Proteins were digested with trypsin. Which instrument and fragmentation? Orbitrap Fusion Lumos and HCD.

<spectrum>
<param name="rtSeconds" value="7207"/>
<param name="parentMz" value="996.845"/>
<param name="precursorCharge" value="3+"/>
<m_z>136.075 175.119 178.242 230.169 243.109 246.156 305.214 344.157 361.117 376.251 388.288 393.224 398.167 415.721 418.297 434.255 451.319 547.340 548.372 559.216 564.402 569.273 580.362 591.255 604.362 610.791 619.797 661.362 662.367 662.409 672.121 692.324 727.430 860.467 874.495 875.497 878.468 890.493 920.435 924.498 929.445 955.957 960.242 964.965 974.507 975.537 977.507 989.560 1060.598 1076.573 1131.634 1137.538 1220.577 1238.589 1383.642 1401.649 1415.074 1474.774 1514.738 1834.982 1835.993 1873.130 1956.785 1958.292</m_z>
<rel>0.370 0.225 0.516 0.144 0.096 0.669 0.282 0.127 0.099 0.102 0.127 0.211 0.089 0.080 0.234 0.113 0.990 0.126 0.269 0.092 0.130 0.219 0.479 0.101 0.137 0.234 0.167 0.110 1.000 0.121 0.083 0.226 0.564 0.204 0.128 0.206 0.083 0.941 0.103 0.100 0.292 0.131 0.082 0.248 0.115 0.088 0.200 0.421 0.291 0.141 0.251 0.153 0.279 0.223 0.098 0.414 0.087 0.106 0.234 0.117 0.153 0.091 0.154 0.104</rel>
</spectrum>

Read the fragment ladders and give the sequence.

In neutral form, the 3+ precursor at m/z 996.845 has a mass of 2987.513 Da.

y ladder, starting at 19.018 for water plus a proton, read from the C-terminus:
y1 451.319: +432.301 = K(+304.21)
y2 580.362: +129.043 = E
y3 727.430: +147.068 = F
y4 890.493: +163.063 = Y
y5 989.560: +99.067 = V
y6 1060.598: +71.038 = A
y7 1131.634: +71.036 = A
y? 1474.774: +343.140 = unidentified residues
Remaining mass between the last y ion and MH+: 1513.75 = unidentified residues

The b-ion series, read from the N-terminus, with a start of 1.007 (one proton):
b1 434.255: +433.248 = E with the terminal +304.21
b2 547.340: +113.085 = L/I
b3 662.367: +115.027 = D
b5 860.467: +198.100 = maybe P + T; order not shown
b6 974.507: +114.040 = N
b7 1137.538: +163.031 = M(+31.99)
b8 1238.589: +101.051 = T
b9 1401.649: +163.060 = Y
b10 1514.738: +113.089 = L/I

Combined: [TMTpro]-ELD{198.100}NM[Dioxidation]TYL{343.140}AAVYFEK[TMTpro]. These steps give only the mass of each gap. I and L are not distinguished.

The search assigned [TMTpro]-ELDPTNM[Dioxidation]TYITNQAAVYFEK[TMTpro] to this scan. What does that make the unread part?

198.100 Da is PT, whose residues add up to 198.100.
343.140 Da is TNQ, whose residues add up to 343.149.
The peptide's calculated mass is 2987.508 Da.

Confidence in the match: probable
Ions assigned:
mz,ion
451.319,y1
580.362,y2
727.430,y3
890.493,y4
989.560,y5
1060.598,y6
1131.634,y7
1474.774,y10
434.255,b1
547.340,b2
662.367,b3
860.467,b5
974.507,b6
1137.538,b7
1238.589,b8
1401.649,b9
1514.738,b10
1220.577,b8-H2O
1383.642,b9-H2O
243.109,internal NQ
344.157,internal TNQ
136.075,imm. Y
305.214,intact tag